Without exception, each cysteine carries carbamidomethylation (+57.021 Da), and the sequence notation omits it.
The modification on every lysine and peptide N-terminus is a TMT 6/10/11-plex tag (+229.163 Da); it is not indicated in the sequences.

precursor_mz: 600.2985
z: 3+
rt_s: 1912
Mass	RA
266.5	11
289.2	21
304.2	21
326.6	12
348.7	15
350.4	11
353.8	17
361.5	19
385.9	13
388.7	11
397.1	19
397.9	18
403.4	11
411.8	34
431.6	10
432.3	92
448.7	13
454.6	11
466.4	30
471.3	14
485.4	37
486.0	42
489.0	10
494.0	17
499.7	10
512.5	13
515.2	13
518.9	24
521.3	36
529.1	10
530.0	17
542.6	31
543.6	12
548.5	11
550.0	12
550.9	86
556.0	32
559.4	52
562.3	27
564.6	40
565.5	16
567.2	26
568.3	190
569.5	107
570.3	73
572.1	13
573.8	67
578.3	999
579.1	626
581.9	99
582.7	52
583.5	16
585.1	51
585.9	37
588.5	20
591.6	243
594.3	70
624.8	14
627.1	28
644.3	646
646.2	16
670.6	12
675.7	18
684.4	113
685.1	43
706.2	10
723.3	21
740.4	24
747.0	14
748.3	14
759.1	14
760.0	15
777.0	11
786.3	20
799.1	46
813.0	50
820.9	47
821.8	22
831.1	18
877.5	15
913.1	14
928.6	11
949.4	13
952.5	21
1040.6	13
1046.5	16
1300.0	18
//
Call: RNGHQFADPDQER (secure, 99%)
PTMs: only the fixed ones
Theoretical neutral mass: 1797.8709 Da
Explained intensity: 40%
From protein: folate gamma-glutamyl hydrolase (PAPYR_7443, A0ABQ8UD24)
Taxon: Paratrimastix pyriformis
Precursor neutral mass: 1797.874 Da
Ion assignments: 578.3 b8++ | 644.3 y5 | 684.4 b10++ | 432.3 y3 | 813.0 b12++ | 485.4 b6++ | 411.8 b5++ | 304.2 y2 | 952.5 b6-NH3

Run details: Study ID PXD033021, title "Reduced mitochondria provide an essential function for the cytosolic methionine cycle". Source organism: Paratrimastix pyriformis. Recorded for this sample: material: cells; tmt channels: differential centrifugation subcellular fractions (LOPIT). Digestion was done with trypsin. Mass spectrometer: Orbitrap Fusion. Fragmentation method: CID. Low-resolution MS/MS; allow 0.5 m/z on fragment masses.